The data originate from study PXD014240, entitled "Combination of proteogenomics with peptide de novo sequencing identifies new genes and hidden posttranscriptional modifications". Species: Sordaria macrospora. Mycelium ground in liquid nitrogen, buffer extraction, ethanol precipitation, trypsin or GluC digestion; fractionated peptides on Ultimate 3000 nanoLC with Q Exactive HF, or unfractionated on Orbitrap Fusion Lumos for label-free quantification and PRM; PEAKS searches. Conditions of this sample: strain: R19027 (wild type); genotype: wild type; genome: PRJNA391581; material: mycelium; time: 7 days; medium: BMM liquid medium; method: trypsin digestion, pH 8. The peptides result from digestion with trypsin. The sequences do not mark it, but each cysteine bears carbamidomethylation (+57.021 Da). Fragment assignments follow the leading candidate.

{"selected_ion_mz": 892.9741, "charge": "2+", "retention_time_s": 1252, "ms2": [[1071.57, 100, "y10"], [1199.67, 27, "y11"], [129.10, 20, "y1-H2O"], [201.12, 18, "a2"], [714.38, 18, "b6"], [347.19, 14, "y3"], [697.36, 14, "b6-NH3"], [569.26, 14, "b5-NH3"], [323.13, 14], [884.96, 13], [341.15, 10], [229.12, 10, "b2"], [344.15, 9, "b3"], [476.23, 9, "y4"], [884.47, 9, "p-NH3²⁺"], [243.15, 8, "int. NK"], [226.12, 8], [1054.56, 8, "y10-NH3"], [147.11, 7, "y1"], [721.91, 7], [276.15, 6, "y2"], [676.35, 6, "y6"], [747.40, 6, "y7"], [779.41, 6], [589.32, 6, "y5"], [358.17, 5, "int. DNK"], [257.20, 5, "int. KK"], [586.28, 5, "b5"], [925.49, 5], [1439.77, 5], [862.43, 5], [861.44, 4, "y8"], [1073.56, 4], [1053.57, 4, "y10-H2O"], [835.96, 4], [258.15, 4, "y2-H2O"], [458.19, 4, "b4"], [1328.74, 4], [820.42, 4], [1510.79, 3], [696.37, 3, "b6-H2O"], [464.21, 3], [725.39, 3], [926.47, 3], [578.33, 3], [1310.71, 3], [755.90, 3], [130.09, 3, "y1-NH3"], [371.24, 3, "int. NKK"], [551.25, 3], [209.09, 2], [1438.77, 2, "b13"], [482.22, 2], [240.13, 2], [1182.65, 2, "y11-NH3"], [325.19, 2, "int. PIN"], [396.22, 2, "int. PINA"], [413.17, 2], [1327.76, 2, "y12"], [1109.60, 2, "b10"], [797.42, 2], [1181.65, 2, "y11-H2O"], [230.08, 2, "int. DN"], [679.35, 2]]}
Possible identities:
#1 DIDNKKPINASLEAEK [0.99]
Chemical formula: C76H129N21O28
Error: +1.2 ppm
Explained intensity: 75%
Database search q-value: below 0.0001
Protein's organism: Sordaria macrospora
Neutral mass: 1783.934 Da
Order not fixed by the main ion series: D1-I2, P7-I8